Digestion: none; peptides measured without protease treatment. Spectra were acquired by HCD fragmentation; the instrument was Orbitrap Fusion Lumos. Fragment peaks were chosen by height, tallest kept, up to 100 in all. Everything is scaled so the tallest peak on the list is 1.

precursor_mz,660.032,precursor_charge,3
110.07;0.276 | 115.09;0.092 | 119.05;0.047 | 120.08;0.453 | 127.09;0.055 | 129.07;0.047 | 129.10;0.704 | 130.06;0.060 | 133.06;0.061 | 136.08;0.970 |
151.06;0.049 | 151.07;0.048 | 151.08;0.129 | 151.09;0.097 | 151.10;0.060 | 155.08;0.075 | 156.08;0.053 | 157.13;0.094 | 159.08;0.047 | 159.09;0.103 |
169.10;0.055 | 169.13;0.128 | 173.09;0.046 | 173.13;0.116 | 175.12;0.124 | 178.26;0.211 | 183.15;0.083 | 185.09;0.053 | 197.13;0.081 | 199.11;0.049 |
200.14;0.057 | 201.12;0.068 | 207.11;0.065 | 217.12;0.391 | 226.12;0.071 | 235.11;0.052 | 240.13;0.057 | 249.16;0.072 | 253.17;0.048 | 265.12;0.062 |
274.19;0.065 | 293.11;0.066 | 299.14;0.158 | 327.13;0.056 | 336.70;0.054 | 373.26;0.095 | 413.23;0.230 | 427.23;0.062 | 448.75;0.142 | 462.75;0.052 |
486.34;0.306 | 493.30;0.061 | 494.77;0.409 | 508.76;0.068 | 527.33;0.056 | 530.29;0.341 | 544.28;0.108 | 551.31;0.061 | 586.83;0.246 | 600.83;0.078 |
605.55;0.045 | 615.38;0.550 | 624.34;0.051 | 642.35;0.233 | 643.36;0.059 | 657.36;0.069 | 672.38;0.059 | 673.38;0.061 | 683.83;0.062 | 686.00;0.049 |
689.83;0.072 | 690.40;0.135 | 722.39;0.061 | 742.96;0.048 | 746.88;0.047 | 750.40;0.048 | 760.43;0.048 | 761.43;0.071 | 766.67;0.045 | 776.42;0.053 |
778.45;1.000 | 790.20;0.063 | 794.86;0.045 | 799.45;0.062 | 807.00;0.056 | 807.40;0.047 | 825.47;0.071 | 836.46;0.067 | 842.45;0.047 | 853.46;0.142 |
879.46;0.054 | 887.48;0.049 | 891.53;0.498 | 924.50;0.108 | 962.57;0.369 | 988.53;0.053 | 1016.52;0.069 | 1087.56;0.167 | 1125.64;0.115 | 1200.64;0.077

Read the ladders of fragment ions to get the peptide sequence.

Precursor at m/z 660.032 and 3+, hence neutral mass 1977.074 Da.

In the y series, reading runs from the C-terminus and begins at water plus a proton (19.018):
y1 175.12: +156.10 = R
y2 274.19: +99.07 = V
y3 373.26: +99.07 = V
y4 486.34: +113.08 = L/I
y5 615.38: +129.04 = E
y6 778.45: +163.07 = Y
y7 891.53: +113.08 = L/I
y8 962.57: +71.04 = A
y9 1125.64: +163.07 = Y
From: last y ion; to: whole peptide (MH+); difference: 852.44 = unidentified residues

Reading the b ions from the N-terminus, with a proton (1.007) as the start:
b 527.33: +526.32 = unidentified residues
b 690.40: +163.07 = Y
b 853.46: +163.06 = Y
b 1016.52: +163.06 = Y
b 1087.56: +71.04 = A
b 1200.64: +113.08 = L/I

Together the steps give [526.32 Da]YYYALYELVVR, with each open stretch written as its mass. Leu and Ile weigh the same, so both are written L.

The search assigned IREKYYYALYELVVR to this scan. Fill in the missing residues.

526.32 = IREK (calculated 526.323)
The whole peptide comes to 1977.072 Da, against 1977.074 measured.

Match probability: 0.99
Annotated peaks:
* 778.45 = y6
* 136.08 = Y immonium
* 615.38 = y5
* 891.53 = y7
* 962.57 = y8
* 486.34 = y4
* 1087.56 = b8
* 299.14 = int. YY-CO
* 853.46 = b6
* 690.40 = b5
* 175.12 = y1
* 1125.64 = y9
* 544.28 = b8++
* 924.50 = y14-NH3++
* 373.26 = y3
* 600.83 = b9++
* 1200.64 = b9
* 825.47 = a6
* 1016.52 = b7
* 508.76 = b7++
* 293.11 = int. YE
* 207.11 = int. YA-CO
* 274.19 = y2
* 427.23 = b6++
* 265.12 = int. YE-CO
* 672.38 = b5-H2O
* 327.13 = int. YY
* 527.33 = b4
* 127.09 = b2-NH3++
* 336.70 = b5-H2O++
* 988.53 = a7
* 235.11 = int. YA
* 253.17 = b2-NH3
* 746.88 = b11++